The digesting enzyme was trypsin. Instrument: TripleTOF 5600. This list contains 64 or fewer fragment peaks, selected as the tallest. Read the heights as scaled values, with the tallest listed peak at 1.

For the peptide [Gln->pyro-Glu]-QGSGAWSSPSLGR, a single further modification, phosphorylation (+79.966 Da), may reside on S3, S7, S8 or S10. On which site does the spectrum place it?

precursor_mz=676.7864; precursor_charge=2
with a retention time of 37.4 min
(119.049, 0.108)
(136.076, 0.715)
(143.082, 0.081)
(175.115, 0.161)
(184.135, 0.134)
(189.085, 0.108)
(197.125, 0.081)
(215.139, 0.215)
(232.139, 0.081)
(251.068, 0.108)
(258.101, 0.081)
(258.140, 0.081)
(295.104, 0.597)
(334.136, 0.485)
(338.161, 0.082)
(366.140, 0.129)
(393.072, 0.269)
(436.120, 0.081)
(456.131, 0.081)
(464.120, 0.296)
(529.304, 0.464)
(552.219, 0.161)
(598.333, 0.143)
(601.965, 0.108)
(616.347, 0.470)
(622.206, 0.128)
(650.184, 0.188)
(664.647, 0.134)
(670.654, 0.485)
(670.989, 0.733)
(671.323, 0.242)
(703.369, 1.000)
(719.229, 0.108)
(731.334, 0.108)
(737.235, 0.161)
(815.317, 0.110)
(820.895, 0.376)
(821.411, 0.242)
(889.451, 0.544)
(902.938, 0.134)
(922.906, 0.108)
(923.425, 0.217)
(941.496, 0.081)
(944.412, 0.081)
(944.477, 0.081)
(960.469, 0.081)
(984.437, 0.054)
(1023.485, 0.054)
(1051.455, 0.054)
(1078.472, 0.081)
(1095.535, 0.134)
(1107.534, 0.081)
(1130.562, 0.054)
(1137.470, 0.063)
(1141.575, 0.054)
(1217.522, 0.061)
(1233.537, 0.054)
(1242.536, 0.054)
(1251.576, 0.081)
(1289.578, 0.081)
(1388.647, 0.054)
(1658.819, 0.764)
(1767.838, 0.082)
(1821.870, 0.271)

The answer is S3, corresponding to [Gln->pyro-Glu]-QGS[Phospho]GAWSSPSLGR. The ion evidence from b5 at 464.120, y7 at 703.369 and y8 at 889.451 matches a modified S3 and not a modification on S7. The evidence from y6 at 616.347, y7 at 703.369 and y8 at 889.451 fits S3 and not S8. Modification at S3 explains y6 at 616.347, y7 at 703.369 and y8 at 889.451; modification at S10 does not.

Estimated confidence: 0.99
Assigned peaks: 232.139 y2 +GR | 529.304 y5 +PSL | 616.347 y6 +S | 703.369 y7 +S | 889.451 y8 +W | 464.120 b5 | 650.184 b6 +W | 737.235 b7 +S | 598.333 y6-H2O | 295.104 b4-H3PO4 | 366.140 b5-H3PO4 | 552.219 b6-H3PO4 | 719.229 b7-H2O | 436.120 a5